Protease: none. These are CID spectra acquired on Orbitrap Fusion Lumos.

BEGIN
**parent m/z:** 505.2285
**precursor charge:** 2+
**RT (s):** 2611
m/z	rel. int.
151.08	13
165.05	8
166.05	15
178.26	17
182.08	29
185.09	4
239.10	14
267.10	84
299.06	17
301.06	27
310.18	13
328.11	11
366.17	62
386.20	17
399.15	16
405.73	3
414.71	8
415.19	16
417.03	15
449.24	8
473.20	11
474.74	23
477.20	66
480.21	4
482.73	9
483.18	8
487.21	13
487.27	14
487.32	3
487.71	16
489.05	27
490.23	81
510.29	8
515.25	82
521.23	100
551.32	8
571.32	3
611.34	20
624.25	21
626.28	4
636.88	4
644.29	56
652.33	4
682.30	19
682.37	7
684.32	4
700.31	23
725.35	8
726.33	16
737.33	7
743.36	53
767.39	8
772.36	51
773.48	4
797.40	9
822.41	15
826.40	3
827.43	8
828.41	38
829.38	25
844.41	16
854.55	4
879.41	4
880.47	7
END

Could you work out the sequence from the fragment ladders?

In neutral form, the 2+ precursor at m/z 505.2285 has a mass of 1008.442 Da.

y ladder, read from the C-terminal end, beginning with water plus a proton (19.018):
y1 166.05: +147.03 = M(+15.99)
y2 267.10: +101.05 = T
y3 366.17: +99.07 = V
y5 624.25: +258.08 = tentatively E + E
y6 737.33: +113.08 = L/I
Difference between MH+ and the last y ion: 272.12 = residues not identified by this step

b ladder as read from the N-terminus, with a proton (1.007) as the base:
b(n) 386.20: +385.19 = residues not identified by this step
b(n) 515.25: +129.05 = E
b(n) 644.29: +129.04 = E
b(n) 743.36: +99.07 = V
b(n) 844.41: +101.05 = T
Whole peptide (MH+, less water) minus the last b ion: 147.03 = M(+15.99)

Result: <gap 272.12>LEEVTM(+15.99), incomplete where a mass is shown. Each L may be isoleucine.

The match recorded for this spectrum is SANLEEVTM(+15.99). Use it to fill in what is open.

272.12 Da is SAN, whose residues add up to 272.112.
Peptide mass: 1008.443 Da (calculated).

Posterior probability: 0.99
Fragment annotation:
ion	m/z
y1	166.05
y2	267.10
y3	366.17
y5	624.25
y6	737.33
b4	386.20
b5	515.25
b6	644.29
b7	743.36
b8	844.41
y4-H2O	477.20
b6-H2O	626.28
b7-H2O	725.35
b7-NH3	726.33
b8-H2O	826.40
Likely also present: YPTQPGQGY/2 at m/z 505.73, with y1 182.08, y2 239.10, b4 490.23, y5 521.23, b7 772.36, b8 829.38